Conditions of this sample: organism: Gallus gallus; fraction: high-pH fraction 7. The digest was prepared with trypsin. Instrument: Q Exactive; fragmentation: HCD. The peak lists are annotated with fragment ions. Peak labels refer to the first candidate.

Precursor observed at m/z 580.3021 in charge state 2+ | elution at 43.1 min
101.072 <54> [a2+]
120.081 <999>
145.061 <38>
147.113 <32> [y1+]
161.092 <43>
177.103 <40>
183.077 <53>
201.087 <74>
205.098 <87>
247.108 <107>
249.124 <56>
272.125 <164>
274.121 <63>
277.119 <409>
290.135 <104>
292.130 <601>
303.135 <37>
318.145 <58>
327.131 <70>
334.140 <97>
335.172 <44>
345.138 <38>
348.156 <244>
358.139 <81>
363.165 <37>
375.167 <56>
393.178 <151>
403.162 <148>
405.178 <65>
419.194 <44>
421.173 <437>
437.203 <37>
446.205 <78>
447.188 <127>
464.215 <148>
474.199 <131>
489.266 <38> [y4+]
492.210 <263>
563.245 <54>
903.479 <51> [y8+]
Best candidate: AGQTDVVVNEK
Confidence in the match: high, 90%
Molecular formula: C48H82N14O19 | Calculated mass: 1158.5881 Da | Error: +1.4 ppm | Share of listed intensity explained: 3% | Neutral mass: 1158.590 Da | Stretches of unproven order: A1-Q3, T4-V7, V8-E10